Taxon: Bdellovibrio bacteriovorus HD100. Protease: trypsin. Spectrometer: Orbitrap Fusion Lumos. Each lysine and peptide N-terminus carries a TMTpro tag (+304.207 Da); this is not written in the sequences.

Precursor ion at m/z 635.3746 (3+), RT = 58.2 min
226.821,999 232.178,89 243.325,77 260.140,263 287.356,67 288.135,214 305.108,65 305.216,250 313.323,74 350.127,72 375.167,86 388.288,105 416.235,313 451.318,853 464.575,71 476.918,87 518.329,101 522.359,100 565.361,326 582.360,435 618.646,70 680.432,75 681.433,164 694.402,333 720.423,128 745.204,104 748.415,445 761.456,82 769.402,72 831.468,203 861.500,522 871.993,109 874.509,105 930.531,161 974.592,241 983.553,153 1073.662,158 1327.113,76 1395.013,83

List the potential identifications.
SENILIVHENK
Confidence in the match: almost certain
Not ruled out: -

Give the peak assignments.
305.216 whole tag
416.235 y4++
451.318 y1
565.361 y2
694.402 y3
720.423 a4
748.415 b4
831.468 y4
861.500 b5
930.531 y5
974.592 b6
1073.662 b7